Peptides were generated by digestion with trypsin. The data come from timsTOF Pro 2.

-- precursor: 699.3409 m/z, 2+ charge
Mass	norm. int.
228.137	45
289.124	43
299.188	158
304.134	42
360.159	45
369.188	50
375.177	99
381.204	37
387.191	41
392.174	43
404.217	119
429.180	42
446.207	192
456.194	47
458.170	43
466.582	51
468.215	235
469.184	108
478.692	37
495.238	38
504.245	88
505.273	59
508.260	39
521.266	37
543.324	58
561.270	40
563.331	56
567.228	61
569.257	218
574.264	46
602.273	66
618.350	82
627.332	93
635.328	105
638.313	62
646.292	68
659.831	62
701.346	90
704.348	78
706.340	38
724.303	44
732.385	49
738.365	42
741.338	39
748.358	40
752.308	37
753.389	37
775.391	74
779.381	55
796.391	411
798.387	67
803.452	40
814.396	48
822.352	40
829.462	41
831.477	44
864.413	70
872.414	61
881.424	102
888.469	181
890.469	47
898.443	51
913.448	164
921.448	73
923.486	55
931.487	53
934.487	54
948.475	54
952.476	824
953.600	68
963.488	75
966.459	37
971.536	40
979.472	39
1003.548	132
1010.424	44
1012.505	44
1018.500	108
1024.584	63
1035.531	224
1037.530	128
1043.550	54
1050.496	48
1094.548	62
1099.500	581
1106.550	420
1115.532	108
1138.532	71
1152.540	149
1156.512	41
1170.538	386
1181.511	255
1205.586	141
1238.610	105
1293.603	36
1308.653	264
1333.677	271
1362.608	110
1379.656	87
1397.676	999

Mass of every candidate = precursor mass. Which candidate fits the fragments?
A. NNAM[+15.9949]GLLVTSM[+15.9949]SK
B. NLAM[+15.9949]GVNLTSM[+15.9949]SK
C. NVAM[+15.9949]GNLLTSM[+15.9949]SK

NLAM[+15.9949]GVNLTSM[+15.9949]SK, labeled B. The counts of b and y ions that match are 2 for A, 8 for B and 2 for C.

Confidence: secure
Peaks accounted for: 228.137: b2; 304.134: internal-M[+15.9949]GV; 404.217: y4-CH4SO; 429.180: b4-NH3; 446.207: b4; 468.215: y4; 569.257: y5; 618.350: y6-CH4SO; 732.385: y7-CH4SO; 796.391: y7; 913.448: b9-NH3; 952.476: y9; 1099.500: y10; 1106.550: y11-CH4SO; 1152.540: y11-H2O; 1170.538: y11; 1397.676: prec